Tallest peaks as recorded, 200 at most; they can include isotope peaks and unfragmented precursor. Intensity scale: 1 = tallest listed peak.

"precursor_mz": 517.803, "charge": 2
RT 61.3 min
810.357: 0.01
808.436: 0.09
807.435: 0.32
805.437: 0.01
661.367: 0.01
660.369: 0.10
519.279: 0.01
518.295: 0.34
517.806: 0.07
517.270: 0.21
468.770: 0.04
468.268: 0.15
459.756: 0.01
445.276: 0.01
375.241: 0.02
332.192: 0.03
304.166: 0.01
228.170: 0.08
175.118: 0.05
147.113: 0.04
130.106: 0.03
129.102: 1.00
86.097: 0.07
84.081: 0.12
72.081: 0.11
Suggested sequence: VKFSQLNAK (99%)
Modifications: none | Calculated mass: 1033.5920 Da | Explained intensity: 79% | Cleavages seen: 6 of 8 | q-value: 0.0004 | Source protein: Amino-acid ABC transporter-binding protein YhdW (yhdW, Q88NB5) | Observed mass: 1033.591 Da | Stretches of unproven order: S4-Q5, N7-A8
Explained peaks: 147.113 [y1]; 332.192 [y3]; 445.276 [y4]; 660.369 [y6]; 807.435 [y7]; 468.268 [y8^2]; 228.170 [b2]; 375.241 [b3]; 129.102 [y1-18]; 459.756 [y8-17^2]; 517.806 [p^2]; 72.081 [imm. V]; 84.081 [imm. K-17]; 86.097 [imm. L/I]; 130.106 [y1-18+i]; 468.770 [y8^2+i]; 661.367 [y6+i]; 808.436 [y7+i]

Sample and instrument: Sample organism: Pseudomonas putida KT2440. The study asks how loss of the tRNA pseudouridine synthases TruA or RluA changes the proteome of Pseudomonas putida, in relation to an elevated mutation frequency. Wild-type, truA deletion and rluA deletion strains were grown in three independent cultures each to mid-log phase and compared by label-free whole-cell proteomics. Cells grown in M9 glucose + casamino acids to mid-log (OD580 ~1.0); whole-cell proteome trypsin digested; label-free LC-MS/MS on Agilent 1200 nanoLC with LTQ Orbitrap XL; MaxQuant/Perseus quantification. The sample: strain: PaW85 (KT2440 isogenic); material: whole cells; genotype: wild type; medium: M9 glucose + casamino acids; time: mid-log phase. Proteins were proteolysed with trypsin. For these measurements the instrument was LTQ Orbitrap XL.